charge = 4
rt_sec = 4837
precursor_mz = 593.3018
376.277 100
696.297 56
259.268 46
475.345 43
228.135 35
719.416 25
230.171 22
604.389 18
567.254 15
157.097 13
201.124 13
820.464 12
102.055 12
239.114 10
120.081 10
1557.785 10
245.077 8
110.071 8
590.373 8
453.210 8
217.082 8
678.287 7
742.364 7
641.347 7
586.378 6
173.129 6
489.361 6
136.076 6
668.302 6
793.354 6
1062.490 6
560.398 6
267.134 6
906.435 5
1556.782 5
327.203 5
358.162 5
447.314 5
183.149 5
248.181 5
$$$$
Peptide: HTVDNEPLSSLEDLTDEVK(tmt) (firm)
Modified residues: a TMT 6/10/11-plex tag on K19; Elemental formula: C98[13C]4H165N24[15N]O39; Calculated monoisotopic mass: 2369.1801 Da; Intensity explained: 69%; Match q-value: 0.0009; Source protein: Iron-sulfur cluster assembly protein SufD (sufD, O32165); Protein positions: 62-80; Measured neutral mass: 2369.178 Da; Residues the ladder does not order: H1-T2, V3-D4, S9-L14
Fragment matches: 376.277 is y1+ | 475.345 is y2+ | 604.389 is y3+ | 719.416 is y4+ | 820.464 is y5+ | 239.114 is b2+ | 453.210 is b4+ | 567.254 is b5+ | 696.297 is b6+ | 793.354 is b7+ | 906.435 is b8+ | 586.378 is y3-H2O+ | 678.287 is b6-H2O+ | 1062.490 is b10-H2O+ | 668.302 is a6+ | 173.129 is internal TV-CO | 201.124 is internal TV | 217.082 is internal TD | 245.077 is internal ED | 358.162 is internal LED | 102.055 is imm E | 110.071 is imm H | 230.171 is cleaved tag

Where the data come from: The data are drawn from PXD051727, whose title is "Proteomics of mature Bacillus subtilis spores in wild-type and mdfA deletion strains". Taxon: Bacillus subtilis PY79. The sample: strain: PY79; material: mature spores; extract: high pH reversed-phase peptide fraction; fraction: 1. The peptides result from digestion with trypsin. Instrument used: Orbitrap Fusion.